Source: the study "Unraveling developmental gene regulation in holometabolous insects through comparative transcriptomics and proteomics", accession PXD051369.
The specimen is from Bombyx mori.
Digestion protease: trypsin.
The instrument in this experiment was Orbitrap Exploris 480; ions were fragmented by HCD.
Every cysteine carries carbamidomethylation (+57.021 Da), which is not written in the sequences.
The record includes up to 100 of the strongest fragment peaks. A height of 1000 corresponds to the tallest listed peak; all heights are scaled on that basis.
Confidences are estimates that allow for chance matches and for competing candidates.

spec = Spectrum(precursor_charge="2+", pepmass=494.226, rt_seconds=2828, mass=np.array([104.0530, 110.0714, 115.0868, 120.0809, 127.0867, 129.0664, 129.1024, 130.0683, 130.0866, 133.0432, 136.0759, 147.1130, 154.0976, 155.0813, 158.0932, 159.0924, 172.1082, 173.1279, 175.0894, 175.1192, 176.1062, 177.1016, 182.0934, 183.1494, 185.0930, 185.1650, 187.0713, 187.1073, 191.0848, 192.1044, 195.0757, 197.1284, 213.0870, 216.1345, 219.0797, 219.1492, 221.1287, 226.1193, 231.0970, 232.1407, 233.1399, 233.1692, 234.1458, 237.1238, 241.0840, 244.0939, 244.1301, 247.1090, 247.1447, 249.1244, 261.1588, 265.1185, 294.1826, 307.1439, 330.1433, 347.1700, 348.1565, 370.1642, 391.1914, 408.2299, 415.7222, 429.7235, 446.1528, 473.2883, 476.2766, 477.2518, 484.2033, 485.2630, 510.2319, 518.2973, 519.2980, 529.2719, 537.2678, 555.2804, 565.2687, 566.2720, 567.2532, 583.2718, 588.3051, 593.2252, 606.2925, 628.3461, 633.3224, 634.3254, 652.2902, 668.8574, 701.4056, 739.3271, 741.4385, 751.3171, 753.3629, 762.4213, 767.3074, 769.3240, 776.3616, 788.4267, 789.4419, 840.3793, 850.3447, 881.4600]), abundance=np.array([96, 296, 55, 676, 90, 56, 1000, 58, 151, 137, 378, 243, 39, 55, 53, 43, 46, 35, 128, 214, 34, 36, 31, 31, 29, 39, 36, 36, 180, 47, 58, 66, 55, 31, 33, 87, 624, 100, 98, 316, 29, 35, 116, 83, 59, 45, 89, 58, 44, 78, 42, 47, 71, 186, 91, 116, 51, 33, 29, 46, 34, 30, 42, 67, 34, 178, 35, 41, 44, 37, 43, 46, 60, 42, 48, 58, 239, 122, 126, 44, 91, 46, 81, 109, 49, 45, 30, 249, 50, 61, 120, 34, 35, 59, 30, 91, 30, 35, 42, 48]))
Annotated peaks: [(147.1130, "y1 +K"), (294.1826, "y2 +F"), (408.2299, "y3 +N"), (537.2678, "y4 +E"), (652.2902, "y5 +D"), (739.3271, "y6 +S"), (370.1642, "y6 2+"), (249.1244, "b2 +TF"), (129.1024, "y1-H2O"), (130.0866, "y1-NH3"), (391.1914, "y3-NH3"), (221.1287, "a2"), (446.1528, "internal SDEN"), (120.0809, "immonium F")]
Interpretation: TFSDENFK
Estimated confidence: near certain, 99%
Elemental formula: C44H62N10O16
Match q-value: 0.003
Protein's organism: Bombyx mori
Neutral mass: 986.437 Da
Order taken from the database: T1-F2